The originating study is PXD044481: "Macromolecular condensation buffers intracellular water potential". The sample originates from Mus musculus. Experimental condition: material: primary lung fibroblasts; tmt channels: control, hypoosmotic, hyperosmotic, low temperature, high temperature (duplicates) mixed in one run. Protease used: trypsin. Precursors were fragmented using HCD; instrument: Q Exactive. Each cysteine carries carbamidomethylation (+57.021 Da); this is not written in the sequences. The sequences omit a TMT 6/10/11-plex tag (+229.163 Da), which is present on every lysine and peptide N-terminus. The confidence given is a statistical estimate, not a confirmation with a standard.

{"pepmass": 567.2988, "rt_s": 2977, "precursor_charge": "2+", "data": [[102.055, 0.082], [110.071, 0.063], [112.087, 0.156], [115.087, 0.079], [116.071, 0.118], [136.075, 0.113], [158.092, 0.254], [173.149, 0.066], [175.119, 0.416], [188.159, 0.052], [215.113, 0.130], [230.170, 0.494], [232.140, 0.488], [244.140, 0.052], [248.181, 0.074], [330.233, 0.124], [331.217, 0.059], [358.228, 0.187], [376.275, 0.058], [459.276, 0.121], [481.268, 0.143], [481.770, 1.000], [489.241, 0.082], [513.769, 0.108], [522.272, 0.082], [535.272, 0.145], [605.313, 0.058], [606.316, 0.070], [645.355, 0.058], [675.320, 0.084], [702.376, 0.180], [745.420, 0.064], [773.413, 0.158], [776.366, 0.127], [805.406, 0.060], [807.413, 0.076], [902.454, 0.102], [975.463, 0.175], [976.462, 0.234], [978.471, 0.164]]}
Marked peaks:
  102.055 E immonium
  112.087 R-NH3 immonium
  158.092 y1-NH3
  175.119 y1
  215.113 y2-NH3
  230.170 tag ion
  232.140 y2
  330.233 a1
  358.228 b1
  459.276 b2
  489.241 y5
  645.355 b3
  675.320 y6
  702.376 b4
  745.420 a5
  773.413 b5
  776.366 y7
  902.454 b6
Shortlist: {"QTWGAEGR": "high, 99%"}
Elemental formula: C46[13C]4H77N14[15N]O15
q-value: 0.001
Protein's organism: Mus musculus
Neutral mass: 1132.583 Da
Order taken from the database: none